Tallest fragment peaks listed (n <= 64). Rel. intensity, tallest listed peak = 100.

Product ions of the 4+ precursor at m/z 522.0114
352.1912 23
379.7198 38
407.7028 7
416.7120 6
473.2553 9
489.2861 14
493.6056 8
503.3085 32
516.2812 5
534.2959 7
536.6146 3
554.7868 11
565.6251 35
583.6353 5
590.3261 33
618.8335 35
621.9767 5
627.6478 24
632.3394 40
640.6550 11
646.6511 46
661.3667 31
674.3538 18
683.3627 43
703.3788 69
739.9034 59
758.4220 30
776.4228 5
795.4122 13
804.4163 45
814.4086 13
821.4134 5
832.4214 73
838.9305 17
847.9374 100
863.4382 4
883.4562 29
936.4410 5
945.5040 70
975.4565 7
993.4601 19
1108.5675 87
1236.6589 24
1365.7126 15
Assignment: FGDASEIEKYLEAEEKAR
How sure: almost certain
Modified residues: none | Theoretical neutral mass: 2084.0062 Da | Precursor mass error: +4.9 ppm | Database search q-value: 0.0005 | Precursor neutral mass: 2084.016 Da
Matched peaks:
352.1912 23 y(6) 2+
379.7198 38 unassigned
407.7028 7 y(7)-H2O 2+
416.7120 6 y(7) 2+
473.2553 9 y(8) 2+
489.2861 14 unassigned
493.6056 8 y(12) 3+
503.3085 32 unassigned
516.2812 5 unassigned
534.2959 7 int. IEKY
536.6146 3 y(13) 3+
554.7868 11 y(9) 2+
565.6251 35 y(14) 3+
583.6353 5 unassigned
590.3261 33 unassigned
618.8335 35 y(10) 2+
621.9767 5 unassigned
627.6478 24 y(16) 3+
632.3394 40 y(5)
640.6550 11 unassigned
646.6511 46 y(17) 3+
661.3667 31 unassigned
674.3538 18 y(11)-H2O 2+
683.3627 43 y(11) 2+
703.3788 69 y(6)
739.9034 59 y(12) 2+
758.4220 30 unassigned
776.4228 5 unassigned
795.4122 13 y(13)-H2O 2+
804.4163 45 y(13) 2+
814.4086 13 y(7)-H2O
821.4134 5 unassigned
832.4214 73 y(7)
838.9305 17 y(14)-H2O 2+
847.9374 100 y(14) 2+
863.4382 4 unassigned
883.4562 29 y(15) 2+
936.4410 5 unassigned
945.5040 70 y(8)
975.4565 7 unassigned
993.4601 19 unassigned
1108.5675 87 y(9)
1236.6589 24 y(10)
1365.7126 15 y(11)

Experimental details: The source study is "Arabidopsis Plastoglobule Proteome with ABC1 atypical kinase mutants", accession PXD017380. The sample was taken from Arabidopsis thaliana. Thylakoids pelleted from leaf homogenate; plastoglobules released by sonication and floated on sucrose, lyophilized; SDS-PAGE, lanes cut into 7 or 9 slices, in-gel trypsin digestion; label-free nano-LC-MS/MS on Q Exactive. Sample conditions: strain: Col-0; time: 2.5 weeks growth; medium: soil, 16 hour photoperiod. Enzyme used for proteolysis: trypsin. The data come from Q Exactive.